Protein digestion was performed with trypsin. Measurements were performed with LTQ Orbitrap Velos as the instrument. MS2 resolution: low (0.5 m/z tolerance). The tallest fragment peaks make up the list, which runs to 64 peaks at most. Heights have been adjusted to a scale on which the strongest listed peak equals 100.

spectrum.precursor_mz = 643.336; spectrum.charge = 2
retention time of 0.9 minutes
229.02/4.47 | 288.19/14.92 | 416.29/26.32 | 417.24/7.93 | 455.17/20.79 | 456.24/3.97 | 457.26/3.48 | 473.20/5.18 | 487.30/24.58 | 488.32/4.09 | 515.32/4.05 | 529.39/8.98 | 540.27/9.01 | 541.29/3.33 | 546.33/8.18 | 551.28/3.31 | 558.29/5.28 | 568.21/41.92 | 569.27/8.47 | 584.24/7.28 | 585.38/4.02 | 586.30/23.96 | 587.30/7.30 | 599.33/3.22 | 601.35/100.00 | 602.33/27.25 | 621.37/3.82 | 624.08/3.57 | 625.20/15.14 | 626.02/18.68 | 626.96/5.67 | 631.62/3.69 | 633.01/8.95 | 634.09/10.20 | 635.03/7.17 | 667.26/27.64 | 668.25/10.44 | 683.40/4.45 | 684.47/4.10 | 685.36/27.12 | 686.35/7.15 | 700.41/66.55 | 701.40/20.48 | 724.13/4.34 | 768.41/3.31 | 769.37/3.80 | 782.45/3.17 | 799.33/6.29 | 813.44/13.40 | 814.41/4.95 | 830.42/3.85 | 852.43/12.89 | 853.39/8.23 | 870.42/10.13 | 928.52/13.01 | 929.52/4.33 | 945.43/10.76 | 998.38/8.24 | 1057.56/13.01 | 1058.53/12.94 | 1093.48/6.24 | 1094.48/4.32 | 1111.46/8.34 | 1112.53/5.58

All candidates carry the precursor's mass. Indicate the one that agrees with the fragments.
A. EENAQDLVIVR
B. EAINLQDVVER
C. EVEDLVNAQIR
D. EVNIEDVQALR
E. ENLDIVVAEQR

The answer is EVEDLVNAQIR, option C. Counting the matched b and y ions gives 3 for A, 2 for B, 17 for C, 14 for D and 7 for E.

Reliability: 0.99
Assignments:
229.02 b2
288.19 y2
416.29 y3
417.24 y3 isotope
455.17 b4-H2O
456.24 b4-H2O isotope
473.20 b4
487.30 y4
488.32 y4 isotope
529.39 y9 2+
558.29 a5
568.21 b5-H2O
569.27 b5-H2O isotope
584.24 y5-NH3
586.30 b5
587.30 b5 isotope
601.35 y5
602.33 y5 isotope
667.26 b6-H2O
668.25 b6-H2O isotope
683.40 y6-NH3
685.36 b6
686.35 b6 isotope
700.41 y6
701.40 y6 isotope
782.45 b7-NH3
799.33 b7
813.44 y7
814.41 y7 isotope
852.43 b8-H2O
870.42 b8
928.52 y8
929.52 y8 isotope
998.38 b9
1057.56 y9
1093.48 b10-H2O
1111.46 b10
1112.53 b10 isotope